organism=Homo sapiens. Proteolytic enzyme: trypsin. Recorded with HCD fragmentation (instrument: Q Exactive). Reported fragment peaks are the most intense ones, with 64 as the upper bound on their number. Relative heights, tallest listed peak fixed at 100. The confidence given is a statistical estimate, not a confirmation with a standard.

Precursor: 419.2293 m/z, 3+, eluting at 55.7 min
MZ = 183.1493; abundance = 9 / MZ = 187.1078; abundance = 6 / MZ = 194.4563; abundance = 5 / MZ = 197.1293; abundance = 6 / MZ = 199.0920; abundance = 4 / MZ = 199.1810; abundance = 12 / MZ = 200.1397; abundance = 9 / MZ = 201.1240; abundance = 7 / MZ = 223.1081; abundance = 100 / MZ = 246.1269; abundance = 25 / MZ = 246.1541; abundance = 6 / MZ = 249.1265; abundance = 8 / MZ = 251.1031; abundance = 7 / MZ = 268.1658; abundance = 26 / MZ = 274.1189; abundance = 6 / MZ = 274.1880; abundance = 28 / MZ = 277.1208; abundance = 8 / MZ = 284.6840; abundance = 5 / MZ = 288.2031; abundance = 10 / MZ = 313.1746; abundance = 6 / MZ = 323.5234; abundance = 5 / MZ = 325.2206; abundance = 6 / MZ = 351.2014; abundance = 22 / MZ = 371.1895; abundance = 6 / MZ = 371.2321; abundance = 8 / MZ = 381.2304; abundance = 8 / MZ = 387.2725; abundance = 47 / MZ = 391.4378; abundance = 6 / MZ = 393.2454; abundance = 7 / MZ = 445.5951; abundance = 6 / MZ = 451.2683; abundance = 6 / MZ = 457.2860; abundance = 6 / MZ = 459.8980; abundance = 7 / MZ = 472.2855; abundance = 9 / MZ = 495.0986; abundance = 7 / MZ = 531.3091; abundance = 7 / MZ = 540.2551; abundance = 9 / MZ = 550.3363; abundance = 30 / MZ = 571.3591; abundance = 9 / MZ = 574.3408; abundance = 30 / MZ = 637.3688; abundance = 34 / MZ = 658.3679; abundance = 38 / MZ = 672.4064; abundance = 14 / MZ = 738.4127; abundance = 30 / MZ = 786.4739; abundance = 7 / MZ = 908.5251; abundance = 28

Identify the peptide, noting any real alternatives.
SYPGLTSYLVR
Reliability: near certain

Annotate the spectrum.
a2 223.1081
b2 251.1031
internal PGL 268.1658
y2 274.1880
y3 387.2725
y4 550.3363
y5 637.3688
y6 738.4127
y8 908.5251

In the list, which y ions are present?
y2, y3, y4, y5, y6 and y8.

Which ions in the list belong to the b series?
b2.

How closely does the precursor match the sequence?
By calculation the m/z is 419.2276, which means an error of +4.2 ppm.

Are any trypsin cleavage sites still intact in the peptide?
No missed cleavages.